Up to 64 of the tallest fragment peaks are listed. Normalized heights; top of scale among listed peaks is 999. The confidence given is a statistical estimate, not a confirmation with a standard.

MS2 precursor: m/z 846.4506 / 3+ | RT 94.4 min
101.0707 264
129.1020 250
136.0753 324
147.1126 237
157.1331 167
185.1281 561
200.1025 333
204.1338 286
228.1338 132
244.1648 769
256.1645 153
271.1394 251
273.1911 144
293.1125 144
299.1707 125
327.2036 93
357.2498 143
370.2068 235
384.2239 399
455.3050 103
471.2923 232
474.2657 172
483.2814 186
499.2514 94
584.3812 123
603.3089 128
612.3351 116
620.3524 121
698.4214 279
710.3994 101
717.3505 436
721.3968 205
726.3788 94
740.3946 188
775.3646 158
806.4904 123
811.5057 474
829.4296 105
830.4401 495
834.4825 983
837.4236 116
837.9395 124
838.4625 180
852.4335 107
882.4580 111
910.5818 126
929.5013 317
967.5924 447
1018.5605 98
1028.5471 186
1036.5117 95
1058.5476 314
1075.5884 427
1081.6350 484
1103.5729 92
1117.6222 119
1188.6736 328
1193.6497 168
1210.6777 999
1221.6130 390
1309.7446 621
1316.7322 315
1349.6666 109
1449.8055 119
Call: [Gln->pyro-Glu]-QRPGVVTLPSGLQYEVINEGNVGK - 99%
Modifications: cyclisation to pyroglutamate on the N-terminus; Chemical formula: C112H181N31O36; Precursor mass error: +0.6 ppm; Explained intensity: 43%; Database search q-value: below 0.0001; Precursor neutral mass: 2536.330 Da; Order not fixed by the main ion series: Q1-V6, P9-S10, G20-V22
Annotation: 101.07 immonium Q; 129.10 y1-18; 136.08 immonium Y; 147.11 y1; 204.13 y2; 271.14 GNV internal; 299.17 GLQ internal; 327.20 VIN internal; 474.27 y5; 603.31 y6; 620.35 b6; 717.35 y7; 721.40 b7; 740.39 b14(2+); 806.49 a8; 830.44 y8; 834.48 b8; 852.43 y16(2+); 929.50 y9; 1018.56 b10; 1058.55 y10; 1075.59 b11; 1188.67 b12; 1221.61 y11; 1316.73 b13; 1349.67 y12
Probably co-isolated: IAAQVENGVLNINLPK/2 at m/z 846.99, with 185.13 b2; 244.16 y2; 256.16 b3; 357.25 y3; 384.22 b4; 471.29 y4; 612.34 b6; 698.42 y6; 726.38 b7; 811.51 y7; 967.59 y9; 1081.64 y10; 1210.68 y11; 1309.74 y12; 1449.81 b14

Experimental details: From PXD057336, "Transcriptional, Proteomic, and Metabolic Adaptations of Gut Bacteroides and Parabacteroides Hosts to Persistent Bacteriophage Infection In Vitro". Digestion: trypsin. Recorded with HCD fragmentation (instrument: Orbitrap Exploris 480).